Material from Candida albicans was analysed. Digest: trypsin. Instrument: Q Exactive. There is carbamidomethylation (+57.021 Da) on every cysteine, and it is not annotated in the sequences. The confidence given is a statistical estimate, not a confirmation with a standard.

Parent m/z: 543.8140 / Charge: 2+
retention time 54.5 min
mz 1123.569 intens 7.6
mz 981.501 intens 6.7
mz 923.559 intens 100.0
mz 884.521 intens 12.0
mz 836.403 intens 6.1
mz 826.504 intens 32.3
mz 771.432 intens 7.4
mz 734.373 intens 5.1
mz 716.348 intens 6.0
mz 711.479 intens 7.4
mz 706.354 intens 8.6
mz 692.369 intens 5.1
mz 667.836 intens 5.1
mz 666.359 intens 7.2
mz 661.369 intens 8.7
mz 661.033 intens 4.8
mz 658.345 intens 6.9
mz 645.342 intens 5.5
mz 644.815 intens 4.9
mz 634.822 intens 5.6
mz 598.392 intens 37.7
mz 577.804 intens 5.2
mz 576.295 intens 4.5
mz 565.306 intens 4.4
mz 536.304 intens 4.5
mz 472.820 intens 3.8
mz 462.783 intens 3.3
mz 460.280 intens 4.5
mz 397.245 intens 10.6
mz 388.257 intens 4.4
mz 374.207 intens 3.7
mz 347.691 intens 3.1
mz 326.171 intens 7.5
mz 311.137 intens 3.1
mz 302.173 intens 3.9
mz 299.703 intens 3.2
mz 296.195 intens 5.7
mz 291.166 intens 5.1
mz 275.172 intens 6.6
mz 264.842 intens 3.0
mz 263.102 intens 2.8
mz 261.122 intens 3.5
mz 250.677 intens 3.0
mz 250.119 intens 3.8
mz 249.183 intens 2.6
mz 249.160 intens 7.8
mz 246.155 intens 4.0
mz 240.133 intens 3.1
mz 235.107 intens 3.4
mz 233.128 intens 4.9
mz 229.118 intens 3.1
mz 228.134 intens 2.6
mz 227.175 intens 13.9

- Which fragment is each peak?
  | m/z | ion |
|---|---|
| 227.175 | internal II |
| 229.118 | internal DL |
| 233.128 | a(2) |
| 261.122 | b(2) |
| 275.172 | y(3) |
| 299.703 | y(6) 2+ |
| 326.171 | internal PDL |
| 388.257 | y(4) |
| 598.392 | y(6) |
| 711.479 | y(7) |
| 826.504 | y(8) |
| 923.559 | y(9) |

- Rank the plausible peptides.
  YPDLPIIAGK
Estimated confidence: 99%

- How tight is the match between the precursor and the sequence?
  Calculated m/z: 543.8133; error: +1.2 ppm.

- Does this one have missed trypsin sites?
  No missed cleavages.

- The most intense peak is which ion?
  m/z 923.559 corresponds to y(9), i.e. the last 9 residues (PDLPIIAGK), charge 1+.

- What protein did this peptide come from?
  hydroxyacylglutathione hydrolase (GLO2, A0A1D8PID4), residues 88 to 97.